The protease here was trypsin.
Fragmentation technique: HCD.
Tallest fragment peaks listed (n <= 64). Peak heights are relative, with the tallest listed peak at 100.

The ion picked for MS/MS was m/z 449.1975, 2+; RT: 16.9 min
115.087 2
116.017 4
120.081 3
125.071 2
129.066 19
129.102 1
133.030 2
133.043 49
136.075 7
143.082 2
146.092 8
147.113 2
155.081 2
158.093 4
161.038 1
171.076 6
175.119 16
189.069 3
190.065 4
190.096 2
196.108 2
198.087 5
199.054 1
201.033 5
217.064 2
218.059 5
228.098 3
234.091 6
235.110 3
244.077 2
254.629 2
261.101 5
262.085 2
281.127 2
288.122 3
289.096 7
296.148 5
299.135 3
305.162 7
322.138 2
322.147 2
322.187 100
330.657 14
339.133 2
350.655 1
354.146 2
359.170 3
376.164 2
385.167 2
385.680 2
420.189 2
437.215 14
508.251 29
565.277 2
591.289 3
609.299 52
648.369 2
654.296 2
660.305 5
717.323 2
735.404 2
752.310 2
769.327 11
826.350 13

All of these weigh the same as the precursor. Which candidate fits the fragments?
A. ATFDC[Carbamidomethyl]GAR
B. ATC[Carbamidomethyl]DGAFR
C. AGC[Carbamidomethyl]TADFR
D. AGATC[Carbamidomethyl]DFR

C, peptide AGC[Carbamidomethyl]TADFR. The matched b and y ions number 2 for A, 4 for B, 11 for C and 7 for D.

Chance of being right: 99%
Peak annotations: y1 (175.119) | y2 (322.187) | y3 (437.215) | y4 (508.251) | y4^2+ (254.629) | y5 (609.299) | y6 (769.327) | y6^2+ (385.167) | y7 (826.350) | b2 (129.066) | b3 (289.096) | y1-NH3 (158.093) | y2-NH3 (305.162) | y3-NH3 (420.189) | y5-H2O (591.289) | y5-H2O^2+ (296.148) | y6-NH3 (752.310) | y6-H2O^2+ (376.164) | a3 (261.101) | GC[Carbamidomethyl]-CO internal (190.065) | GC[Carbamidomethyl] internal (218.059) | C[Carbamidomethyl]T-CO internal (234.091) | C[Carbamidomethyl]T-H2O internal (244.077) | C[Carbamidomethyl]T internal (262.085) | immonium F (120.081) | immonium C(cam) (133.043)